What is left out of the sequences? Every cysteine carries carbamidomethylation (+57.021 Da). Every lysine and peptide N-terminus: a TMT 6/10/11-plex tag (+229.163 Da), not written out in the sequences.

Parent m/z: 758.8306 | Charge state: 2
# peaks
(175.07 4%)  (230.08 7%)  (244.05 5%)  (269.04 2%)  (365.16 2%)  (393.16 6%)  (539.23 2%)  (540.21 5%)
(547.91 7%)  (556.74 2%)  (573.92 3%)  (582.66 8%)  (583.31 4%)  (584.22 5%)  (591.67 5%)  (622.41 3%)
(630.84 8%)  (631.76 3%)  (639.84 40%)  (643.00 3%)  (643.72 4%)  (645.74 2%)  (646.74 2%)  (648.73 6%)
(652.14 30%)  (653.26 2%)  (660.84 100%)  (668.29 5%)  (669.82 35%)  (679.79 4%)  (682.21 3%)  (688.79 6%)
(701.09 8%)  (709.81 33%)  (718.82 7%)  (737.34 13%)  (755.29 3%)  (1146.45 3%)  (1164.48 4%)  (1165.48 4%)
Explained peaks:
precursor-H3PO4^2 709.81
b4-H3PO4 737.34
b1 393.16
y5-H3PO4 584.22
b3 668.29
y2-H3PO4 244.05
b2 540.21
y1 175.07
y5 682.21
b7-H3PO4^2 539.23
a1 365.16
Potential peptides:
- YFQS(ph)PSRS(ph)R: 80%
- YFQS(ph)PS(ph)RSR: 10%
- YFQSPS(ph)RS(ph)R: 5%
Too few site-determining ions to place the modification firmly.
Protein match: Serine/arginine-rich splicing factor 7 (SRSF7, Q16629)
Protein positions: 189-197
Taxon: Homo sapiens
Observed mass: 1515.647 Da

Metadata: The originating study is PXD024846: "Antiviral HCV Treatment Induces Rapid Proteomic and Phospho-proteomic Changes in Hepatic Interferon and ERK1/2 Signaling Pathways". The biological source of the sample is Homo sapiens. Instrument of acquisition: Orbitrap Fusion. Fragment m/z values are accurate only to about 0.5.